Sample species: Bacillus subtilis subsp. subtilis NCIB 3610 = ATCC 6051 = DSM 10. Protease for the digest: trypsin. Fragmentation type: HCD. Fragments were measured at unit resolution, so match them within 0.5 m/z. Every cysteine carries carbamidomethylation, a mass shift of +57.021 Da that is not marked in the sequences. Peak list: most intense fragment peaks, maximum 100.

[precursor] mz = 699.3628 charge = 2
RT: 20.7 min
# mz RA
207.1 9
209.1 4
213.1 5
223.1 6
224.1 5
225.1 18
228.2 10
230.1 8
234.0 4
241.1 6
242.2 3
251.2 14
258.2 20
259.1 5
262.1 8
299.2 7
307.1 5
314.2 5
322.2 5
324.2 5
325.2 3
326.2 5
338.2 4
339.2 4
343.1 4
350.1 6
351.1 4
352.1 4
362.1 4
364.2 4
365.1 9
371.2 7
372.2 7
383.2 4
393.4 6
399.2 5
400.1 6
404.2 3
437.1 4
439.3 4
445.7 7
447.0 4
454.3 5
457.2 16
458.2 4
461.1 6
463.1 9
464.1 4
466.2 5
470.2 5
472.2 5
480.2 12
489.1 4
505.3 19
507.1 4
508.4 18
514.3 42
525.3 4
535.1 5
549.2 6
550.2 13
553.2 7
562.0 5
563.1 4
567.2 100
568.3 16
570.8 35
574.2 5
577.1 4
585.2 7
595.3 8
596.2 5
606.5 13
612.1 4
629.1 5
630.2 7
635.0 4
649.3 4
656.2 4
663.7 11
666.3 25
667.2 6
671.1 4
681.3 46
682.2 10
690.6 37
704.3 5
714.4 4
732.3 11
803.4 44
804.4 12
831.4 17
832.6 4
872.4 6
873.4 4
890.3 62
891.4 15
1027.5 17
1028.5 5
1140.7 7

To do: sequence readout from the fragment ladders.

The precursor has m/z 699.3628 and charge 2+, which gives a neutral mass of 1396.711 Da.

y ladder, starting at 19.018 for water plus a proton, read from the C-terminus:
y2 262.1: +243.1 = tentatively D + K/Q, or E + N, or G + W, or R + S, order unknown
y3 399.2: +137.1 = H
y4 470.2: +71.0 = A
y5 567.2: +97.0 = P
y6 666.3: +99.1 = V
y7 803.4: +137.1 = H
y8 890.3: +86.9 = S
y9 1027.5: +137.2 = H
Subtracting the last y ion from MH+: 370.2 = an open gap

The b ions, taken from the N-terminus, build up from a proton (1.007):
b2 258.2: +257.2 = tentatively A + W, or C(+57.02) + P, or E + K/Q, or R + T, order unknown
b3 371.2: +113.0 = L/I
b5 595.3: +224.1 = tentatively H + S, order unknown
b6 732.3: +137.0 = H
b7 831.4: +99.1 = V

Reading, N- to C-terminus: <gap 257.2>LHSHVPAH<gap 243.1> (unresolved stretches are given as masses). I and L are not distinguished.

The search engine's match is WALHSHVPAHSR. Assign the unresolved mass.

257.2 = WA (calculated 257.116)
243.1 = SR (calculated 243.133)
Its calculated mass is 1396.711 Da, and the precursor gives 1396.711.

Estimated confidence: 0.99
Interpreted peaks: 230.1 a2; 258.2 b2; 262.1 y2; 343.1 a3; 371.2 b3; 399.2 y3; 470.2 y4; 480.2 a4; 505.3 y9-H2O²⁺; 514.3 y9²⁺; 549.2 y5-H2O; 550.2 y5-NH3; 567.2 y5; 568.3 y5 iso1; 570.8 y10²⁺; 577.1 b5-H2O; 595.3 b5; 606.5 y11²⁺; 649.3 y6-NH3; 666.3 y6; 667.2 y6 iso1; 690.6 precursor-H2O²⁺; 704.3 a6; 714.4 b6-H2O; 732.3 b6; 803.4 y7; 804.4 y7 iso1; 831.4 b7; 832.6 b7 iso1; 872.4 y8-H2O; 890.3 y8; 891.4 y8 iso1; 1027.5 y9; 1028.5 y9 iso1